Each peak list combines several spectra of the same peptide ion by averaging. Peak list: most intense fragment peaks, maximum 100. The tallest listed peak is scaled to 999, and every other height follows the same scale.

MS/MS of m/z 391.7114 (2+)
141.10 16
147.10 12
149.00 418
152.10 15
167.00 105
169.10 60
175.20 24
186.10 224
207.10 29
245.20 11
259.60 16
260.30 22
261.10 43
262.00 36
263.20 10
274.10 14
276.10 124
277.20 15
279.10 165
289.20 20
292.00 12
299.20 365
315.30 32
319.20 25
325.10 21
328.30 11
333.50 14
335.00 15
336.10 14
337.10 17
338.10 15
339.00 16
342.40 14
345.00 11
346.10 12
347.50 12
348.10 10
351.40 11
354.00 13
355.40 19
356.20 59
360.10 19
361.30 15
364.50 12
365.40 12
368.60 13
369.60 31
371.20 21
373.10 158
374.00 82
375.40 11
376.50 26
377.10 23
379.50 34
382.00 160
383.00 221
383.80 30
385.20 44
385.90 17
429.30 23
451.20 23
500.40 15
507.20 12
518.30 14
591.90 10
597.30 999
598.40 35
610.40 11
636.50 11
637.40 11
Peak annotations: {"315.30": "y3", "429.30": "y4", "597.30": "y6", "299.20": "y6^2", "356.20": "y7^2", "186.10": "b2", "169.10": "b2-NH3", "451.20": "b5-NH3", "383.00": "parent-H2O^2", "598.40": "y6+i"}
Sequence: ANPANPAK
Conf.: firm, 99%
Share of listed intensity explained: 49%
Organism: Schizosaccharomyces pombe

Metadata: Biological source: Schizosaccharomyces pombe. The experiment used CID for fragmentation. Fragment tolerance: 0.5 m/z.